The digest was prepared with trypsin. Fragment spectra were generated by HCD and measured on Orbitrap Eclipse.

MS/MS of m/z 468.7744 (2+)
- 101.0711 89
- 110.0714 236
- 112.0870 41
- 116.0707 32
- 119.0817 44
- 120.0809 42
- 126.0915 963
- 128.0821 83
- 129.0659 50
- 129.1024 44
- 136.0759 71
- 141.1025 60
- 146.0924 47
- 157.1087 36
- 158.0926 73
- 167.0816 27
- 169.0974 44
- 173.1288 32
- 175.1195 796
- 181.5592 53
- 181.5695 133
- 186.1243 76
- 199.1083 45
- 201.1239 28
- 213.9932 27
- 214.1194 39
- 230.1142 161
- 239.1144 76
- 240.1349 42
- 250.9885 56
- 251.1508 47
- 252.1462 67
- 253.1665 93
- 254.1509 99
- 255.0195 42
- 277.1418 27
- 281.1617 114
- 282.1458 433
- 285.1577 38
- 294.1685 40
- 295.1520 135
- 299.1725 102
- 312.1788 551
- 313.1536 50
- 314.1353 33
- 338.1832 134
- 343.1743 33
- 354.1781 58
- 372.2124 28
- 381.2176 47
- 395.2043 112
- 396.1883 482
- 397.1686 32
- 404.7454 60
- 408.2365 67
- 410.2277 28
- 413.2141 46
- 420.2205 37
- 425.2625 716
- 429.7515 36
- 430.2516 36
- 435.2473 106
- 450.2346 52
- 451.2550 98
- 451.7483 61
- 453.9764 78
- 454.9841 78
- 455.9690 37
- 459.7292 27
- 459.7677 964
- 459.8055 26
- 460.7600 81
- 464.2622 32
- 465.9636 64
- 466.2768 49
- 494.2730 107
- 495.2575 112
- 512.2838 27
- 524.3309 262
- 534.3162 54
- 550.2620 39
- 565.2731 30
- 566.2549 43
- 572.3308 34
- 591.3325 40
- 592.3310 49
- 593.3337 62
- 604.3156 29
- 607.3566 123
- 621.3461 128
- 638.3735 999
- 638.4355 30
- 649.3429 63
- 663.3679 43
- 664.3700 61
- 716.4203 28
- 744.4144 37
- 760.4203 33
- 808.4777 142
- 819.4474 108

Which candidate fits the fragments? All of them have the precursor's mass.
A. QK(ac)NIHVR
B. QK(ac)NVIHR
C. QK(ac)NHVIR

The answer is B. Per candidate, the matched b and y ions number 8 for A, 10 for B and 8 for C.

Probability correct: 0.99
Identified fragments: 175.1195: y1; 312.1788: y2; 425.2625: y3; 524.3309: y4; 638.3735: y5; 808.4777: y6; 404.7454: y6²⁺; 299.1725: b2; 413.2141: b3; 512.2838: b4; 157.1087: y1-H2O; 158.0926: y1-NH3; 294.1685: y2-H2O; 295.1520: y2-NH3; 408.2365: y3-NH3; 621.3461: y5-NH3; 281.1617: b2-H2O; 282.1458: b2-NH3; 395.2043: b3-H2O; 396.1883: b3-NH3; 494.2730: b4-H2O; 495.2575: b4-NH3; 607.3566: b5-H2O; 744.4144: b6-H2O; 101.0711: a1; 459.7677: prec-H2O²⁺; 186.1243: int. NV-CO; 214.1194: int. NV; 251.1508: int. IH; 285.1577: int. K(ac)N; 464.2622: int. NVIH; 110.0714: imm(H); 112.0870: imm(R-NH3); 126.0915: imm(K(ac)-NH3)